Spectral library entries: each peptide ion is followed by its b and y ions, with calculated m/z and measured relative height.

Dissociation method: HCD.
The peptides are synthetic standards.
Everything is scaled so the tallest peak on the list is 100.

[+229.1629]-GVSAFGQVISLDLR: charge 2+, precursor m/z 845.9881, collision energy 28
[175.119]=7 "y1"
[287.192]=3 "b1"
[288.203]=100 "y2"
[386.260]=6 "b2"
[403.230]=3 "y3"
[473.292]=4 "b3"
[544.329]=5 "b4"
[603.346]=2 "y5"
[691.398]=7 "b5"
[716.430]=2 "y6"
[748.419]=2 "b6"
[876.478]=7 "b7"
[975.546]=8 "b8"
[1000.579]=3 "y9"
[1088.630]=5 "b9"
[1147.647]=3 "y10"
[1175.662]=3 "b10"
[1218.684]=2 "y11"
[1288.746]=3 "b11"
[1305.716]=8 "y12"
[1403.773]=49 "b12"
[1404.785]=25 "y13"
[1516.857]=3 "b13"

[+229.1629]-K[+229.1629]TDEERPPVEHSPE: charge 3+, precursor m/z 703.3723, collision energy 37
[148.060]=4 "y1"
[245.113]=100 "y2"
[332.145]=14 "y3"
[402.255]=13 "b3++"
[466.776]=4 "b4++"
[469.204]=2 "y4"
[531.298]=2 "b5++"
[587.428]=2 "b1"
[609.348]=7 "b6++"
[657.875]=1 "b7++"
[755.935]=5 "b9++"
[803.503]=13 "b3"
[820.456]=36 "b10++"
[888.986]=16 "b11++"
[891.421]=2 "y8"
[932.502]=19 "b12++"
[1217.689]=2 "b6"
[1305.607]=2 "y11"

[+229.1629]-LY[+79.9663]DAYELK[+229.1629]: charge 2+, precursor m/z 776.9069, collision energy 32
[343.254]=37 "b1"
[376.276]=84 "y1"
[489.360]=56 "y2"
[586.284]=16 "b2"
[618.402]=24 "y3"
[701.311]=100 "b3"
[772.348]=23 "b4"
[781.466]=22 "y4"
[852.503]=81 "y5"
[935.411]=19 "b5"
[967.530]=10 "y6"
[1064.454]=40 "b6"
[1177.538]=27 "b7"
[1210.559]=20 "y7"

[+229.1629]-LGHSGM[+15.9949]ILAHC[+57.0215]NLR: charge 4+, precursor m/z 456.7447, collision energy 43
[175.119]=51 "y1"
[269.171]=30 "b3++"
[288.203]=11 "y2"
[312.687]=18 "b4++"
[341.198]=67 "b5++"
[343.254]=32 "b1"
[350.171]=28 "y5++"
[385.690]=5 "y6++"
[400.276]=100 "b2"
[402.246]=16 "y3"
[414.715]=51 "b6++"
[442.232]=4 "y7++"
[471.257]=8 "b7++"
[498.774]=1 "y8++"
[537.335]=12 "b3"
[562.277]=52 "y4"
[624.367]=2 "b4"
[681.388]=5 "b5"
[699.336]=18 "y5"
[770.373]=16 "y6"
[828.424]=1 "b6"
[883.457]=8 "y7"
[996.541]=2 "y8"

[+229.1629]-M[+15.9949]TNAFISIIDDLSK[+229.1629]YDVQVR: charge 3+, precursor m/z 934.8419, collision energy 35
[175.119]=35 "y1"
[274.187]=7 "y2"
[377.206]=6 "b1"
[402.246]=8 "y3"
[501.314]=100 "y4"
[592.296]=5 "b3"
[612.351]=9 "y8++"
[616.341]=9 "y5"
[663.333]=19 "b4"
[668.893]=83 "y9++"
[726.406]=74 "y10++"
[779.405]=11 "y6"
[783.920]=12 "y11++"
[810.402]=20 "b5"
[840.462]=8 "y12++"
[923.486]=14 "b6"
[940.520]=16 "y14++"
[997.062]=6 "y15++"
[1010.518]=10 "b7"
[1070.596]=16 "y16++"
[1106.115]=6 "y17++"
[1136.662]=6 "y7"
[1151.606]=12 "b16++"
[1163.136]=24 "y18++"
[1213.660]=15 "y19++"
[1223.695]=16 "y8"
[1336.779]=9 "y9"
[1451.806]=9 "y10"
[1566.833]=13 "y11"
[1679.917]=8 "y12"
[1880.033]=8 "y14"

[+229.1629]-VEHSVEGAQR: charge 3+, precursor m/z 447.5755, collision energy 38
[175.119]=28 "y1"
[298.174]=57 "b3++"
[303.178]=3 "y2"
[329.239]=18 "b1"
[341.690]=41 "b4++"
[374.215]=4 "y3"
[431.236]=42 "y4"
[455.745]=2 "b6++"
[458.281]=100 "b2"
[484.256]=4 "b7++"
[560.279]=58 "y5"
[595.340]=17 "b3"
[659.347]=24 "y6"
[682.372]=6 "b4"
[746.379]=24 "y7"

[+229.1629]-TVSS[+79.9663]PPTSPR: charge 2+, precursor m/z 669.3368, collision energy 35
[175.119]=10 "y1"
[272.172]=13 "y2"
[331.218]=14 "b1"
[359.204]=4 "y3"
[430.286]=12 "b2"
[460.251]=1 "y4"
[517.318]=5 "b3"
[557.304]=2 "y5"
[654.357]=100 "y6"

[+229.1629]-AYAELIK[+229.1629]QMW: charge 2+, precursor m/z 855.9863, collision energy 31
[301.207]=50 "b1"
[464.271]=35 "b2"
[624.392]=67 "b7++"
[664.350]=40 "b4"
[688.421]=100 "b8++"
[753.941]=99 "b9++"
[777.434]=46 "b5"
[821.454]=61 "y4"
[890.518]=39 "b6"
[934.538]=33 "y5"
[1047.622]=31 "y6"
[1176.665]=35 "y7"
[1247.702]=31 "y8"
[1410.765]=57 "y9"

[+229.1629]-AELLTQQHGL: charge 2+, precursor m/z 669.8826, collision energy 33
[301.207]=8 "b1"
[326.182]=100 "y3"
[430.250]=18 "b2"
[454.241]=9 "y4"
[543.334]=35 "b3"
[575.825]=45 "b8++"
[582.299]=4 "y5"
[604.335]=55 "b9++"
[656.418]=60 "b4"
[683.347]=8 "y6"
[757.466]=34 "b5"
[796.431]=3 "y7"
[885.524]=47 "b6"
[909.515]=2 "y8"
[1013.583]=83 "b7"

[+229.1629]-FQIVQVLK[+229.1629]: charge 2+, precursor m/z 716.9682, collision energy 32
[376.276]=95 "y1"
[377.239]=71 "b1"
[489.360]=77 "y2"
[505.297]=100 "b2"
[588.428]=47 "y3"
[618.381]=87 "b3"
[716.487]=73 "y4"
[815.555]=83 "y5"
[845.508]=62 "b5"
[928.639]=36 "y6"
[944.577]=52 "b6"
[1056.698]=37 "y7"
[1057.661]=47 "b7"

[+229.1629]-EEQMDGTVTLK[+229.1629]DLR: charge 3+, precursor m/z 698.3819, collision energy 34
[175.119]=12 "y1"
[288.203]=100 "y2"
[359.213]=7 "b1"
[403.230]=2 "y3"
[487.813]=1 "y6++"
[488.255]=6 "b2"
[537.348]=1 "y7++"
[673.896]=1 "y10++"
[739.416]=1 "y11++"
[747.354]=3 "b4"
[760.488]=2 "y4"
[803.445]=2 "y12++"
[845.958]=3 "b11++"
[862.381]=16 "b5"
[867.966]=3 "y13++"
[873.572]=1 "y5"
[903.471]=58 "b12++"
[919.403]=2 "b6"
[960.013]=5 "b13++"
[974.620]=3 "y6"
[1020.451]=3 "b7"
[1073.688]=1 "y7"
[1231.757]=1 "y9"

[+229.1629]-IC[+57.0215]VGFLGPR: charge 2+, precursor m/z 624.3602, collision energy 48
[175.119]=65 "y1"
[272.172]=35 "y2"
[329.193]=36 "y3"
[343.254]=94 "b1"
[442.277]=17 "y4"
[503.285]=88 "b2"
[589.346]=6 "y5"
[602.353]=27 "b3"
[646.367]=15 "y6"
[659.375]=100 "b4"
[745.436]=11 "y7"
[806.443]=35 "b5"
[905.466]=20 "y8"
[919.527]=5 "b6"
[976.549]=3 "b7"

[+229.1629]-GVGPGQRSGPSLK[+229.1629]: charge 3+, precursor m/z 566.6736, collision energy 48
[287.192]=61 "b1"
[337.226]=2 "y4++"
[376.276]=56 "y1"
[386.260]=47 "b2"
[441.261]=9 "b7++"
[443.282]=100 "b3"
[489.360]=24 "y2"
[513.288]=3 "b9++"
[540.334]=3 "b4"
[576.392]=26 "y3"
[597.356]=23 "b5"
[605.331]=2 "b11++"
[628.370]=3 "y10++"
[656.880]=5 "y11++"
[673.445]=21 "y4"
[706.415]=2 "y12++"
[725.414]=14 "b6"
[730.466]=17 "y5"
[817.498]=14 "y6"